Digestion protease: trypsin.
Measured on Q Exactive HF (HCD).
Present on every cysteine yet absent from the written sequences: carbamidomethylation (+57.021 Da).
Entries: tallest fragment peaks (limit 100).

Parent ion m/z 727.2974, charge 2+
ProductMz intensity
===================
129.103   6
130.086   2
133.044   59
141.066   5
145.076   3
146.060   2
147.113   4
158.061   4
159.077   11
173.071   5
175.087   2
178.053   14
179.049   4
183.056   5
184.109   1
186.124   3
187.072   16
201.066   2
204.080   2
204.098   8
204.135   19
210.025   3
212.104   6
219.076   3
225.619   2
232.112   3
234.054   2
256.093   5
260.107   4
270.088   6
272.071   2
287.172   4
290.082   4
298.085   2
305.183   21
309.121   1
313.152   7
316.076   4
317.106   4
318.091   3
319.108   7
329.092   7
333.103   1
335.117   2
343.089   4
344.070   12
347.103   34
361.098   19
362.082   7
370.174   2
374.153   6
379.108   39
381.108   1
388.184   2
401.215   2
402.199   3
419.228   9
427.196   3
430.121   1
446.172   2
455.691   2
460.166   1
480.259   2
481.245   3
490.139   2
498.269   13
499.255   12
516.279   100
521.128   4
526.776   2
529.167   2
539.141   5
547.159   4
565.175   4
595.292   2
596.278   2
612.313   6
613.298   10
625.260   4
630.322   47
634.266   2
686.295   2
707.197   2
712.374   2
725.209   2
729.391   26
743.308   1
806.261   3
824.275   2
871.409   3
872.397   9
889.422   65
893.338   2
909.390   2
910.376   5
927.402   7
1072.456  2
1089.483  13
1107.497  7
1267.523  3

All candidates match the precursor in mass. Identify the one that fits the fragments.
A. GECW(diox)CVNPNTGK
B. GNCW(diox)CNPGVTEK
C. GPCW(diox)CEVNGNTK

A, namely GECW(diox)CVNPNTGK. Per candidate, the matched b and y ions number 16 for A, 1 for B and 2 for C.

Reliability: 0.90
Fragment annotation: 147.113 [y1], 204.135 [y2], 305.183 [y3], 419.228 [y4], 516.279 [y5], 630.322 [y6], 729.391 [y7], 889.422 [y8], 1107.497 [y9], 1267.523 [y10], 634.266 [y10^2+], 187.072 [b2], 347.103 [b3], 565.175 [b4], 725.209 [b5], 824.275 [b6], 129.103 [y1-H2O], 130.086 [y1-NH3], 186.124 [y2-H2O], 287.172 [y3-H2O], 401.215 [y4-H2O], 402.199 [y4-NH3], 498.269 [y5-H2O], 499.255 [y5-NH3], 612.313 [y6-H2O], 613.298 [y6-NH3], 871.409 [y8-H2O], 872.397 [y8-NH3], 1089.483 [y9-H2O], 625.260 [y10-H2O^2+], 329.092 [b3-H2O], 547.159 [b4-H2O], 707.197 [b5-H2O], 806.261 [b6-H2O], 159.077 [a2], 319.108 [a3], 184.109 [NP-CO internal], 212.104 [NP internal], 232.112 [CV-CO internal], 260.107 [CV internal], 272.071 [EC-H2O internal], 290.082 [EC internal], 313.152 [PNT internal], 370.174 [PNTG internal], 374.153 [CVN internal], 379.108 [CW(diox) internal], 427.196 [NPNT internal], 539.141 [CW(diox)C internal], 133.044 [immonium C(cam)]